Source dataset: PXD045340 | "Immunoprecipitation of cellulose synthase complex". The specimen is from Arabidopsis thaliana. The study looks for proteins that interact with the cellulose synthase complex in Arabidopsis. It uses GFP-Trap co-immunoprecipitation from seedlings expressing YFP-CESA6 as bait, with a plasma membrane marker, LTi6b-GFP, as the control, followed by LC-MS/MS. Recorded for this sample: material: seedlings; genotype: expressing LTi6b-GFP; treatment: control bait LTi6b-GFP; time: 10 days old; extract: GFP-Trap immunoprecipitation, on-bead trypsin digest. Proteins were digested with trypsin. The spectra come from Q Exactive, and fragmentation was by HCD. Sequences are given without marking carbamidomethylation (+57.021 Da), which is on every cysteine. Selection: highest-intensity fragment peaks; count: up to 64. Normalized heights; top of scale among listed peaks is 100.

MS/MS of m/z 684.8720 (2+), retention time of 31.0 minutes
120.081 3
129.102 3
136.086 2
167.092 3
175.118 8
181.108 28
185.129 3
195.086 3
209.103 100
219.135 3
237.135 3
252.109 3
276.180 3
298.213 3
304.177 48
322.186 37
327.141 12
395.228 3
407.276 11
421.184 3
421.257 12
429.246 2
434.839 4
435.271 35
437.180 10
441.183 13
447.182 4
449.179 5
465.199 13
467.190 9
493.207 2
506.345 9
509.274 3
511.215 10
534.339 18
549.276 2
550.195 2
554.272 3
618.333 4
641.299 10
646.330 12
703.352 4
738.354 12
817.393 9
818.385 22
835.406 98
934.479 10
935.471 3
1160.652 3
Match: HALIVPPSLGGHGN
Match confidence: confident, 99%
Lower-ranked matches: n/a
Calculated mass: 1367.7310 Da
Precursor error: -1.1 ppm
Explained intensity: 80%
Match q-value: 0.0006
Precursor neutral mass: 1367.729 Da
Ions assigned:
167.092,GH-CO internal
181.108,a2
185.129,AL internal
195.086,GH internal
209.103,b2
252.109,GGH internal
298.213,ALI internal
304.177,b3-H2O
322.186,b3
327.141,y3
395.228,PPSL internal
407.276,a4
435.271,b4
441.183,y5
506.345,a5
509.274,PPSLGG internal
534.339,b5
549.276,PSLGGH internal
554.272,y6
641.299,y7
738.354,y8
817.393,y9-H2O
818.385,y9-NH3
835.406,y9
934.479,y10
1160.652,y12